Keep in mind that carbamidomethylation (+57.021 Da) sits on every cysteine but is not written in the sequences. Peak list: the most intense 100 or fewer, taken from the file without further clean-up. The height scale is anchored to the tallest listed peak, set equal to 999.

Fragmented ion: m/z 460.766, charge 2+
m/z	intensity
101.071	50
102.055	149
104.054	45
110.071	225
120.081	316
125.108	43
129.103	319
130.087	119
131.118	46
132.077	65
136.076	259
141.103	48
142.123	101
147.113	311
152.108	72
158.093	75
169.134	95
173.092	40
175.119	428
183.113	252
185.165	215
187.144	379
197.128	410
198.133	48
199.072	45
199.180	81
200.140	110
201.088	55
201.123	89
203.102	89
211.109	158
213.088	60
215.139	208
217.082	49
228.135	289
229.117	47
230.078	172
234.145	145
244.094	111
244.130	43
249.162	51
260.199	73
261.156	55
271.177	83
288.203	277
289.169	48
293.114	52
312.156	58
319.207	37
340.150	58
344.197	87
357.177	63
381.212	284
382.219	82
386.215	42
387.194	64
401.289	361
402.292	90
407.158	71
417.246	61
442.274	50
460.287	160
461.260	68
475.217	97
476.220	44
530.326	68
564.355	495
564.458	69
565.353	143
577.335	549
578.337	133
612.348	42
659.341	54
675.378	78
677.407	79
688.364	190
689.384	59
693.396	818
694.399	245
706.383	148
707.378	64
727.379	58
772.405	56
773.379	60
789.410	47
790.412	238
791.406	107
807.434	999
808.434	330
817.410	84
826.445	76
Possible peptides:
  LNEYILR 50%
  INEYLIR 50%
Measured neutral mass: 919.517 Da
Matched peaks (best match): imm(E) = 102.055, imm(Y) = 136.076, y1-NH3+ = 158.093, y1+ = 175.119, a2+ = 200.140, b2-NH3+ = 211.109, b2+ = 228.135, internal NE = 244.094, y2-NH3+ = 271.177, y2+ = 288.203, internal EY = 293.114, b3-NH3+ = 340.150, b3+ = 357.177, y3+ = 401.289, y3+ isotope = 402.292, internal NEY = 407.158, y4+ = 564.355, y4+ isotope = 565.353, y5-H2O+ = 675.378, y5+ = 693.396, y5+ isotope = 694.399, y6-NH3+ = 790.412, y6+ = 807.434, y6+ isotope = 808.434

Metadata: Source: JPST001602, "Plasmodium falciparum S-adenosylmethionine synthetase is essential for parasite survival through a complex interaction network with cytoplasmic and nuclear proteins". Sample conditions: organism: Plasmodium falciparum; strain: NF54; extract: streptavidin pull-down of biotinylated proteins; method: nanoLC-MS/MS Orbitrap Exploris 480 DDA positive mode. Peptides were produced with trypsin as the protease. Peptide fragmentation: HCD.